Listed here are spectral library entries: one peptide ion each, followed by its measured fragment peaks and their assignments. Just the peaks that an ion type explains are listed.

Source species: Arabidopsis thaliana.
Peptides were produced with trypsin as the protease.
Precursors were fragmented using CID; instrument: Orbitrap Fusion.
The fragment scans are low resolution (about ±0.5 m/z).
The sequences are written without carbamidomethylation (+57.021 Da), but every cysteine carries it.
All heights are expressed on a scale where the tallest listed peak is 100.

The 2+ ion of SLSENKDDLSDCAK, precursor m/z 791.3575
mass = 378.16 abundance = 57 ann = y3
mass = 531.21 abundance = 33 ann = b5
mass = 580.47 abundance = 45 ann = y5
mass = 691.43 abundance = 100 ann = y12++
mass = 693.37 abundance = 75 ann = y6
mass = 782.28 abundance = 22 ann = precursor-H2O++
mass = 808.43 abundance = 24 ann = y7
mass = 889.36 abundance = 21 ann = b8
mass = 923.48 abundance = 29 ann = y8
mass = 1165.68 abundance = 46 ann = y10
mass = 1381.71 abundance = 22 ann = y12
Confidence in the match: 0.99

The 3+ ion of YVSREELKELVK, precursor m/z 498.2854
mass = 365.71 abundance = 78 ann = y6++
mass = 383.14 abundance = 25 ann = b6++
mass = 471.49 abundance = 32 ann = y4-NH3
mass = 492.61 abundance = 71 ann = precursor-H2O+++
mass = 764.43 abundance = 100 ann = b6
mass = 765.42 abundance = 25 ann = b6 isotope
Confidence in the match: 0.99